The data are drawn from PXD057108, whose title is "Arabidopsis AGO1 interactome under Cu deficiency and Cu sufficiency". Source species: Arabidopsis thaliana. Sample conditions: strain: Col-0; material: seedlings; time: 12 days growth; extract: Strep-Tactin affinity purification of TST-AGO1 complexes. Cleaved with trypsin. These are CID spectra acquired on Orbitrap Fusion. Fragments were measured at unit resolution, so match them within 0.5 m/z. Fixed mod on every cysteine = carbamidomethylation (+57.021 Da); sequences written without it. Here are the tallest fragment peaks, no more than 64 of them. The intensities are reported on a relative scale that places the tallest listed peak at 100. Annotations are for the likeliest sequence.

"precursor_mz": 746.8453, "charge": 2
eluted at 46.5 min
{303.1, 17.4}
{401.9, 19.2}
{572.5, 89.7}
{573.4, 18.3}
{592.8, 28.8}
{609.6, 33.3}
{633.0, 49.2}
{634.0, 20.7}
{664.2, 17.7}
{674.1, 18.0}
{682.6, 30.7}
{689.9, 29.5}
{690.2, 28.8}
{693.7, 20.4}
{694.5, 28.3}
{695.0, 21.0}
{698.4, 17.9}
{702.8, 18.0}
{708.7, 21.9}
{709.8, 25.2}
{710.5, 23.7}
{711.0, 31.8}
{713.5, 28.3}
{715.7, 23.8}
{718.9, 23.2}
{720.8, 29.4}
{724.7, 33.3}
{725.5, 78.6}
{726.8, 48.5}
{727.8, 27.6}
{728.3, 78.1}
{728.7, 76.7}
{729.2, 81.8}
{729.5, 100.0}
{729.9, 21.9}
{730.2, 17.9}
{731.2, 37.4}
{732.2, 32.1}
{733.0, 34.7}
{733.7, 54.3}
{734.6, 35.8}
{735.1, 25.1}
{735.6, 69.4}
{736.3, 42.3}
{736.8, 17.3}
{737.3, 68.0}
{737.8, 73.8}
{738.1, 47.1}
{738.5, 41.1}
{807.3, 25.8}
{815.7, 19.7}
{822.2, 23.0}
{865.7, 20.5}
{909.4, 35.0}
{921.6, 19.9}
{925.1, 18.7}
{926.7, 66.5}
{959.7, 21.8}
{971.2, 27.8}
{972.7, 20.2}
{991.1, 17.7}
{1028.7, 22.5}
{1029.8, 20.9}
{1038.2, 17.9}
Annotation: 303.1 [y2], 572.5 [y5], 728.3 [y7], 1028.7 [y10], 822.2 [b8], 921.6 [b9], 737.8 [parent-H2O(2+)], 573.4 [y5 iso1]
Proposed peptide: CSGCGGWGVGLVQR
Reliability: high, 90%
Chemical formula: C61H97N21O19S2
Bond coverage: 5 of 13
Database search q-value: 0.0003
Residues the ladder does not order: C1-C4, G5-W7, G10-V12, Q13-R14